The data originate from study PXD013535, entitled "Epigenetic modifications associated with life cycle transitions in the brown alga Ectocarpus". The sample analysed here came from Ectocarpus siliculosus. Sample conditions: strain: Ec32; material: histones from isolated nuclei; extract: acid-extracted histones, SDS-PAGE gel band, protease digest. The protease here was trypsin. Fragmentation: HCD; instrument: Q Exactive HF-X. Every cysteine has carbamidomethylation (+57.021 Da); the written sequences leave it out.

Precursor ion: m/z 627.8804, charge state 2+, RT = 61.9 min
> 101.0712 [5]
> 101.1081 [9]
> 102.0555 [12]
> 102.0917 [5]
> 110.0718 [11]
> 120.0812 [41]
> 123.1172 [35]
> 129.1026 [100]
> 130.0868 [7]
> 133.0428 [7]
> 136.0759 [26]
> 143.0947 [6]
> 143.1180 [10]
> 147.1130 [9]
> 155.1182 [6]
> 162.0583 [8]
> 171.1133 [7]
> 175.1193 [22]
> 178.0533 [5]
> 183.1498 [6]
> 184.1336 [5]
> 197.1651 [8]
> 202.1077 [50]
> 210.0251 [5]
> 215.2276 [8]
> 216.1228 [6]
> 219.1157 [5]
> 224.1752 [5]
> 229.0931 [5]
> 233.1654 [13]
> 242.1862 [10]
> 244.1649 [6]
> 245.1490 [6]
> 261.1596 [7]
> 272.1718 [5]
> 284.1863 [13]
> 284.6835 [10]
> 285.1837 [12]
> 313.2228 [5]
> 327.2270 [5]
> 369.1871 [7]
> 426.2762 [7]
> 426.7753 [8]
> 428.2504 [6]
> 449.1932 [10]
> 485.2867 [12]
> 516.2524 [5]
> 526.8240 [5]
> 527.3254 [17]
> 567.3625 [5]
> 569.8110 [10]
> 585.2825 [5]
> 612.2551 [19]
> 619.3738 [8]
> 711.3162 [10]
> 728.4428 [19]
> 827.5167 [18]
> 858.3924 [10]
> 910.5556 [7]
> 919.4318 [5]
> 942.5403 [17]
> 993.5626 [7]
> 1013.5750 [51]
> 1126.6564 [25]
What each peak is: 175.1193 y1, 728.4428 y6, 827.5167 y7, 942.5403 y8, 1013.5750 y9, 1126.6564 y10, 242.1862 b2, 313.2228 b3, 428.2504 b4, 527.3254 b5, 224.1752 b2-H2O, 101.1081 a1, 619.3738 parent-NH3++
Possible sequences:
  KLADVVNNILR (confidence 99%)
Chemical formula: C55H99N17O16
Precursor mass error: +0.5 ppm
Intensity explained: 26%
From protein: Uncharacterized protein (Esi_0136_0031, D7FJR1)
Residues: 83-93
Residues the ladder does not order: V6-L10